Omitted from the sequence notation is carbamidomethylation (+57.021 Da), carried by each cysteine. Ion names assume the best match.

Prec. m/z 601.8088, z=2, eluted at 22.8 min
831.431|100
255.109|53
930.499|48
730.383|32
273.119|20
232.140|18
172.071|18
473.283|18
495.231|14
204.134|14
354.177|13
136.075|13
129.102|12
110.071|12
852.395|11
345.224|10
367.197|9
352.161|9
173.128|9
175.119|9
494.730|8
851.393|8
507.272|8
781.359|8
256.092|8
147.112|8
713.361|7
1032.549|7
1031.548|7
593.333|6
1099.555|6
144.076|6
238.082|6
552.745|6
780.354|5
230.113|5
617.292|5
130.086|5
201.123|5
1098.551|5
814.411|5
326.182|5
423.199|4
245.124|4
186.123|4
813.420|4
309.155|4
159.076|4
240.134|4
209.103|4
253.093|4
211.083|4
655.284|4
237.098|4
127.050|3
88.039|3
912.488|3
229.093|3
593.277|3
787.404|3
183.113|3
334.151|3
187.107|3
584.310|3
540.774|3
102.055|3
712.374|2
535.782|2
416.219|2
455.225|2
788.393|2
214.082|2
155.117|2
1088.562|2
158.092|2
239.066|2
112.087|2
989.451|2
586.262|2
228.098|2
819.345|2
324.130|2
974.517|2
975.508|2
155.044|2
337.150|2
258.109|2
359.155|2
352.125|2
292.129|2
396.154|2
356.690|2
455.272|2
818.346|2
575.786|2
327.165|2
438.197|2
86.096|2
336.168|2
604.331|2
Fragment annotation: {"175.119": "y1", "232.140": "y2", "345.224": "y3", "473.283": "y4", "730.383": "y6", "831.431": "y7", "416.219": "y7++", "930.499": "y8", "1031.548": "y9", "1088.562": "y10", "172.071": "b2", "273.119": "b3", "158.092": "y1-NH3", "455.272": "y4-H2O", "584.310": "y5-H2O", "712.374": "y6-H2O", "713.361": "y6-NH3", "356.690": "y6-H2O++", "813.420": "y7-H2O", "814.411": "y7-NH3", "912.488": "y8-H2O", "507.272": "y9-H2O++", "535.782": "y10-H2O++", "155.044": "b2-NH3", "255.109": "b3-H2O", "256.092": "b3-NH3", "354.177": "b4-H2O", "455.225": "b5-H2O", "144.076": "a2", "245.124": "a3", "159.076": "internal GT", "173.128": "internal TV-CO", "183.113": "internal TV-H2O", "201.123": "internal TV", "230.113": "internal TQ", "258.109": "internal QE", "359.155": "internal TQE", "86.096": "imm L/I", "102.055": "imm E", "112.087": "imm R-NH3", "1032.549": "y9 iso1"}
Best hit: NGTVTQEQLGR
Assignment confidence: 99%
Formula: C48H83N17O19 | Mass error: -1.7 ppm | Intensity explained: 62% | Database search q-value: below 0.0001 | From protein: RagB/SusD family nutrient uptake outer membrane protein (CUB97_06185, A0A2M8M9H4) | Position in protein: 32-42 | Precursor neutral mass: 1201.603 Da | Order not shown by the fragments: Q6-E7
Probable co-eluting peptide: VDHAYSYYGK, 2+, precursor 601.78. Ions: y1 147.112, y2 204.134, b3 352.161, y3 367.197, b4 423.199, b5 586.262, y5 617.292, y6 780.354, y7 851.393

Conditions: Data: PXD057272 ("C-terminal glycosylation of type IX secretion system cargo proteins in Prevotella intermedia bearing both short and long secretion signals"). Origin (species): Prevotella intermedia ATCC 25611 = DSM 20706. The peptides result from digestion with trypsin. Instrument = Orbitrap Fusion Lumos.